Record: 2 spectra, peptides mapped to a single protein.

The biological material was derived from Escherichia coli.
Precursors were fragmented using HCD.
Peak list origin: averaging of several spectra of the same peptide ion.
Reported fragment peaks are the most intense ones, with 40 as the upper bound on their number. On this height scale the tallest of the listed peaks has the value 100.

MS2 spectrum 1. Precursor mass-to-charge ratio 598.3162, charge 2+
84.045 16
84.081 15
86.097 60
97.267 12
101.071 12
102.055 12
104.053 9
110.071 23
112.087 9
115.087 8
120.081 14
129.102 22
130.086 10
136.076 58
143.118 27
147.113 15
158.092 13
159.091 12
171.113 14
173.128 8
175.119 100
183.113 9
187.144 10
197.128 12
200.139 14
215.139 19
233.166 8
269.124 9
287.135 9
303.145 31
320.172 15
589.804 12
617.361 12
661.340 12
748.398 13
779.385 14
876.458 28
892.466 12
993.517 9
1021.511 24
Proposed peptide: YRQMSLLER [near certain]
Peaks accounted for:
84.045 imm(E-H2O)
86.097 imm(L/I)
101.071 imm(Q)
102.055 imm(E)
104.053 imm(M)
112.087 imm(R-NH3)
136.076 imm(Y)
158.092 y_1-NH3
175.119 y_1
287.135 y_2-NH3
303.145 b_2-NH3
320.172 b_2
589.804 p-NH3++
617.361 y_5
748.398 y_6
779.385 b_6
876.458 y_7
892.466 b_7
993.517 a_8
1021.511 b_8

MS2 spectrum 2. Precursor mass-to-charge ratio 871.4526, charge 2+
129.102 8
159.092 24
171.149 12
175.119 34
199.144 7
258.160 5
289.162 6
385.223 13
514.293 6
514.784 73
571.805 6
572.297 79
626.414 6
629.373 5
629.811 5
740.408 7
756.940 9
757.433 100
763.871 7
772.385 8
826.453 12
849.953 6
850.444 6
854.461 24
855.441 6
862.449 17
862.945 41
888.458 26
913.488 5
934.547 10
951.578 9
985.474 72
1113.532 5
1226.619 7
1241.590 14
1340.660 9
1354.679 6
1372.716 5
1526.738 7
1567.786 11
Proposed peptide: VVWVDDRN[Deamidated]QIQVNR [near certain]
Peaks accounted for:
159.092 imm(W)
171.149 a_2
175.119 y_1
199.144 b_2
289.162 y_2
385.223 b_3
514.784 y_8++
572.297 y_9++
629.373 y_5
629.811 y_10++
740.408 y_6-NH3
757.433 y_6
763.871 y_12-NH3++
772.385 y_12++
862.449 p-H2O++
862.945 p-NH3++
985.474 b_8
1113.532 b_9
1226.619 b_10
1241.590 y_10-NH3
1340.660 y_11-NH3
1354.679 b_11
1526.738 y_12-NH3
1567.786 b_13

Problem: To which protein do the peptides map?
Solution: NADP-specific glutamate dehydrogenase (gdhA, P00370).

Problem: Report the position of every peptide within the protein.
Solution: YRQMSLLER (45-53), VVWVDDRNQIQVNR (65-78).

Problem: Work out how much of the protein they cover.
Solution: covered=23; length=447 residues; coverage=5%